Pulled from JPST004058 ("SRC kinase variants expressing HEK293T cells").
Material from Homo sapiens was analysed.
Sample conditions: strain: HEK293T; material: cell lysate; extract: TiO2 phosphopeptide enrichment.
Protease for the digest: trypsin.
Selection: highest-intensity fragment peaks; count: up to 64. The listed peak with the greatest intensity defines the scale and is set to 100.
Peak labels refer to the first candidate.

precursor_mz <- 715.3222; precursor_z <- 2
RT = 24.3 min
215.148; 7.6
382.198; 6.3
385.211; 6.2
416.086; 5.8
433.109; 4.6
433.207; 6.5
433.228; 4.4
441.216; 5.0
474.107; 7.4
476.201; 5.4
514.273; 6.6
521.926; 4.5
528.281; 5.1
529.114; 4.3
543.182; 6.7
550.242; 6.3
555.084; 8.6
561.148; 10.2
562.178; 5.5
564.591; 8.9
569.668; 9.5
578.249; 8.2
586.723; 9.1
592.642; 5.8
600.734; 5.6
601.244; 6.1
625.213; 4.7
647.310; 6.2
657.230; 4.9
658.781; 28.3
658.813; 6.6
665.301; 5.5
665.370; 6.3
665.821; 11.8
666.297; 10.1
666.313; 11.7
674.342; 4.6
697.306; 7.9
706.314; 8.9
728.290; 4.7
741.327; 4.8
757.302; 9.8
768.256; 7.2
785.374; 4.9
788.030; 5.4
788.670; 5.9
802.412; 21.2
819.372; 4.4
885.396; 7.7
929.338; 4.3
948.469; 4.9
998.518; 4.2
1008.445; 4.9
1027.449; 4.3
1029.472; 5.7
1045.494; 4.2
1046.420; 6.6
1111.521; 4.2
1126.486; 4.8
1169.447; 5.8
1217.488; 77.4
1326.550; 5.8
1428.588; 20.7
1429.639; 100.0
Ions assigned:
| m/z | ion |
|---|---|
| 433.207 | y(3)+ +EER |
| 674.342 | y(5)+ +QL |
| 802.412 | y(6)+ +Q |
| 1217.488 | y(9)+ +GDY[+79.9663] |
| 658.781 | y(10)++ +V |
| 385.211 | b(4)+ |
| 1126.486 | b(9)+ |
| 528.281 | y(4)-H2O+ |
| 785.374 | y(6)-NH3+ |
| 600.734 | y(9)-NH3++ |
| 706.314 | p-H2O++ |
| 1429.639 | p+ |
| 416.086 | GDY[+79.9663] internal |
Best match: IVGDY[+79.9663]QQLEER (very high)
PTMs: phosphorylation on Y5
Molecular formula: C58H93N16O24P
Calculated monoisotopic mass: 1428.6286 Da
Error: +0.9 ppm
Explained intensity: 45%
Bond coverage: 7 of 10
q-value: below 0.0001
Observed mass: 1428.630 Da